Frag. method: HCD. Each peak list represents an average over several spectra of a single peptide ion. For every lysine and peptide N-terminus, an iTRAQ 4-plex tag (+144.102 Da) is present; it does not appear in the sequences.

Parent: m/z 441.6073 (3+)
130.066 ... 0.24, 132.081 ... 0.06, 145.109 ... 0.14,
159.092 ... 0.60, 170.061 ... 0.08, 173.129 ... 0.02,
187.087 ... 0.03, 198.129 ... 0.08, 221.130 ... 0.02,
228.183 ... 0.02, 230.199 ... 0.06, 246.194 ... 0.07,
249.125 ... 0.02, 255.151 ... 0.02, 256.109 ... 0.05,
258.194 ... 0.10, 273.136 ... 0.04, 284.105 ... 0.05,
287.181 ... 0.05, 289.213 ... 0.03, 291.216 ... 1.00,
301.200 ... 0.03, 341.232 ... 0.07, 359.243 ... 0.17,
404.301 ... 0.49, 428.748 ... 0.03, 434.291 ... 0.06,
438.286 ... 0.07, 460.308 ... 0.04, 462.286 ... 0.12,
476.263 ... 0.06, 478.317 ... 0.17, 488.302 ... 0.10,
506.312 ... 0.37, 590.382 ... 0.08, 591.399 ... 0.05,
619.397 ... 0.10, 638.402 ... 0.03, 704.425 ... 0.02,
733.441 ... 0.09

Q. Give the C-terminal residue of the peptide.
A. K (lysine).

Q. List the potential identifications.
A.
1) ITFINWLK	very high

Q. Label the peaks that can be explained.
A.
291.216 y1
404.301 y2
590.382 y3
704.425 y4
258.194 b1
359.243 b2
506.312 b3
619.397 b4
733.441 b5
287.181 y3-NH3++
341.232 b2-H2O
488.302 b3-H2O
230.199 a1
478.317 a3
591.399 a4
221.130 int TF-CO
249.125 int TF
159.092 immonium W
145.109 tag ion

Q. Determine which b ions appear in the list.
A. b1, b2, b3, b4 and b5.

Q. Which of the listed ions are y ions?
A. y1, y2, y3 and y4.